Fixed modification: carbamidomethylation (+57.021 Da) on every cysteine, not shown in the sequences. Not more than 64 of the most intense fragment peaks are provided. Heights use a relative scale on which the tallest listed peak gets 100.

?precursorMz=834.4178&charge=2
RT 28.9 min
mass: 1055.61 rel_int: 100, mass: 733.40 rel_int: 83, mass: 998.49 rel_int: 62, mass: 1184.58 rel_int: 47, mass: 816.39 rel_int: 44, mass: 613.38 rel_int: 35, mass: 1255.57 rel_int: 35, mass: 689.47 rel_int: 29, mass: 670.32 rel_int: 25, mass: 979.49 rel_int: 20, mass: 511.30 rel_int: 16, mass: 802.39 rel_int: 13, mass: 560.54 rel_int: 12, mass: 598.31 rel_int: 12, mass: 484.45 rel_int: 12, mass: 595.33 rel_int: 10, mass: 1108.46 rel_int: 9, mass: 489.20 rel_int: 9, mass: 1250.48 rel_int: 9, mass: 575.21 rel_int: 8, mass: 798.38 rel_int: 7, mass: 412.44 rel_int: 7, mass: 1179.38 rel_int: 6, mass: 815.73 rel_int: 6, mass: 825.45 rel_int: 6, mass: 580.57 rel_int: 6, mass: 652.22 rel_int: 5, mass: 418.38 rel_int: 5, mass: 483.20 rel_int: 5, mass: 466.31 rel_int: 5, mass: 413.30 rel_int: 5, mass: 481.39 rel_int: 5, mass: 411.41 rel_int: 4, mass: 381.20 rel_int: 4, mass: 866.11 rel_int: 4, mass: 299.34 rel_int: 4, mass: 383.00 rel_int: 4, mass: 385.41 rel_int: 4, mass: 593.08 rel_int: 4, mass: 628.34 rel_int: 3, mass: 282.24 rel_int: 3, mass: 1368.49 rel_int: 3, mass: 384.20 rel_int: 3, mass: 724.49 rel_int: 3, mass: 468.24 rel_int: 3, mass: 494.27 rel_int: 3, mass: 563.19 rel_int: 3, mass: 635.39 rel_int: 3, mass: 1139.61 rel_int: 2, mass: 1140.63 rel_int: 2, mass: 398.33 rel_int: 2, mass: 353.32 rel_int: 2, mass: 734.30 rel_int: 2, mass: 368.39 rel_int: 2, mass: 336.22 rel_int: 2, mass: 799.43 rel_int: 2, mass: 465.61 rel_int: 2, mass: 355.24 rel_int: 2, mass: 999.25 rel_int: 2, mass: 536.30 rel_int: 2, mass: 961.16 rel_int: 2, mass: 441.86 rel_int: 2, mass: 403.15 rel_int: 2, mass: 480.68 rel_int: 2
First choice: SDPIAEGPVIEAANER
Confidence in the match: 0.99
Could also be: none in contention
Calculated monoisotopic mass: 1666.8162 Da | Mass error: +2.9 ppm | Share of listed intensity explained: 73% | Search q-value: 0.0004 | Termini: one end was not made by the enzyme | Order not fixed by the main ion series: S1-D2, P3-I4, P8-V9, N14-R16
Interpreted peaks: [(1055.61, "y10"), (733.40, "y14^2"), (998.49, "y9"), (1184.58, "y11"), (613.38, "b6"), (1255.57, "y12"), (689.47, "y6"), (670.32, "b7"), (979.49, "b10"), (802.39, "y7"), (560.54, "y5"), (484.45, "b5"), (595.33, "b6-H2O"), (1108.46, "b11"), (489.20, "y4"), (1250.48, "b13"), (1179.38, "b12"), (825.45, "parent-H2O^2"), (652.22, "b7-H2O"), (418.38, "y3"), (466.31, "b5-H2O"), (628.34, "y12^2"), (282.24, "b3-H2O")]

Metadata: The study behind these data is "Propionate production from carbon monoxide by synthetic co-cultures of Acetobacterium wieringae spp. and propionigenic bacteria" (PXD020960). Organisms in this study: Acetobacterium wieringae and Anaerotignum neopropionicum DSM 3847. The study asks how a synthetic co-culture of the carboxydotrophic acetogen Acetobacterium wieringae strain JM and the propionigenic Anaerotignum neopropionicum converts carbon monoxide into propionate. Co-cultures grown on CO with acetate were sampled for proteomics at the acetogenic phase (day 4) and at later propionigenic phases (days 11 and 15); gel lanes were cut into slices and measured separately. Recorded for this sample: strain: Acetobacterium wieringae strain JM + Anaerotignum neopropionicum DSM 3847; material: cell pellet; treatment: carbon monoxide with 20 mM acetate; medium: basal medium with 1 mM formate, 0.1 g/L yeast extract, 20 mM acetate, CO/N2/CO2 (50:30:20) headspace; time: day 15; extract: SDS lysate, in-gel trypsin digest; fraction: gel slice 3. The peptides come from proteins digested with trypsin. Setup: LTQ Orbitrap, CID. Fragment masses are of low resolution, good to about 0.5 m/z.